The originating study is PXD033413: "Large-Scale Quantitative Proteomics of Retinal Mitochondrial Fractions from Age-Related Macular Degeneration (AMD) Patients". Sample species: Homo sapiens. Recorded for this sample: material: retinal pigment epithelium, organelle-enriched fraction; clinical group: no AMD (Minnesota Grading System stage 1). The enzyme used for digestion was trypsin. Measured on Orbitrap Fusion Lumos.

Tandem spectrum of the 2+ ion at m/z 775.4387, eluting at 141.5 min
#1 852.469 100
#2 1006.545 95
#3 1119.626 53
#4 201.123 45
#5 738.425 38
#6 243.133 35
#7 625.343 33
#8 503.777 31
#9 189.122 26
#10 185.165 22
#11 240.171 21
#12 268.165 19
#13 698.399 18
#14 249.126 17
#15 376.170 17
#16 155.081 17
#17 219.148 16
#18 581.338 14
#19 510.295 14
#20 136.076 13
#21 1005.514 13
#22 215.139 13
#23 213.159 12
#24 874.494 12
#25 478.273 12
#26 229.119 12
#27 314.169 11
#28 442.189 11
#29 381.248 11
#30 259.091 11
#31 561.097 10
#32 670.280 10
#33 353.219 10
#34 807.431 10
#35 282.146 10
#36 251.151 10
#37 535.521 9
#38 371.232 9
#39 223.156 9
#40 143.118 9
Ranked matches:
1. HINLFLNPGILEAV - high
Matched intensity: 62%
Organism: Homo sapiens
Peptide ends: one end was not made by the enzyme
Order not shown by the fragments: H1-I2, N3-L4, P8-G9, L11-E12, A13-V14
Ions assigned: 189.122: y2 | 698.399: y7 | 251.151: b2 | 478.273: b4 | 625.343: b5 | 738.425: b6 | 852.469: b7 | 1006.545: b9 | 503.777: b9^2+ | 1119.626: b10 | 223.156: a2 | 155.081: int PG | 215.139: int LE-28 | 243.133: int LE | 268.165: int PGI | 314.169: int LEA | 381.248: int PGIL